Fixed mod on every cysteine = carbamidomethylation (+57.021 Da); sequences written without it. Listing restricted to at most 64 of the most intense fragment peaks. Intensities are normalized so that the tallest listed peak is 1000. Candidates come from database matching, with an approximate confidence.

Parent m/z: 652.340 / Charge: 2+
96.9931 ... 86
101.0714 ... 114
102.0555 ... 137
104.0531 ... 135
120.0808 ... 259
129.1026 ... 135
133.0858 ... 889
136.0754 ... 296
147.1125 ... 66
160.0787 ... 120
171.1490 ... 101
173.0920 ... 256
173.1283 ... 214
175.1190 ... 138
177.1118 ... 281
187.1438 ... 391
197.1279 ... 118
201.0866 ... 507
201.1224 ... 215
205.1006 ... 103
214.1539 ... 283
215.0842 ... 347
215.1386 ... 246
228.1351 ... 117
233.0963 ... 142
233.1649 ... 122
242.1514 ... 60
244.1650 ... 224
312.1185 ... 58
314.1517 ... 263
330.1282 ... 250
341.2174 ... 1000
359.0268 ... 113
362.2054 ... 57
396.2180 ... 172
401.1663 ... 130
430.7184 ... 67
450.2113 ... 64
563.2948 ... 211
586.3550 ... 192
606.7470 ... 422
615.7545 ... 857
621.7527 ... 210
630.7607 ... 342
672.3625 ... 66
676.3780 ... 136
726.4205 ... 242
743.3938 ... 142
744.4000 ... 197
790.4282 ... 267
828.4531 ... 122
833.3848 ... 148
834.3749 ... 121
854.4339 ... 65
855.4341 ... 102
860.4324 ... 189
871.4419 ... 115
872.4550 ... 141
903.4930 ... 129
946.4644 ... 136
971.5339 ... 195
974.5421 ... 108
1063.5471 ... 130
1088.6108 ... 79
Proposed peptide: AEEALNLLM[Oxidation]QR
ID confidence: 0.99
Close rivals: none close
Mods: oxidation on M9
Molecular formula: C54H94N16O19S
Matched intensity: 21%
Backbone bonds with an ion: 8 of 10
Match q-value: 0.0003
Taxon: Mus musculus
Observed mass: 1302.665 Da
Peak annotations: 175.1190 (y1), 450.2113 (y3), 563.2948 (y4), 676.3780 (y5), 790.4282 (y6), 974.5421 (y8), 201.0866 (b2), 330.1282 (b3), 401.1663 (b4), 726.4205 (y6-64), 312.1185 (b3-18), 173.0920 (a2), 101.0714 (Imm-Q), 102.0555 (Imm-E), 104.0531 (Imm-M)
Probable co-eluting peptide: TIFINQPQLTK (2+, m/z 651.87): 147.1125 (y1), 215.1386 (b2), 362.2054 (b3), 586.3550 (y5), 828.4531 (y7), 1088.6108 (y9)

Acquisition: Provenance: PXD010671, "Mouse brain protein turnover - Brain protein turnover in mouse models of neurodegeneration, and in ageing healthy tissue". The biological material was derived from Mus musculus. The study combines metabolic labelling of live mice with heavy lysine (K6) and proteomic profiling to measure protein turnover and abundance in brain and spinal cord. Mouse models of neurodegeneration (TgCRND8, App NL-F knockin, SOD1-G93A) at presymptomatic and symptomatic ages are compared with age-matched wild-type mice, and ageing wild-type mice are also compared. Mice fed 13C6-lysine diet for 6-8 days; tissue fractionated, proteins detergent-extracted, SDS-PAGE, 16 gel slices in-gel trypsin digested; nanoLC C18 120 min gradient, Q Exactive Plus DDA HCD; SILAM turnover and label-free quantification in MaxQuant. The sample: medium: heavy lysine (13C6-lysine) diet. Peptides were generated by digestion with trypsin. How were the ions fragmented? By HCD.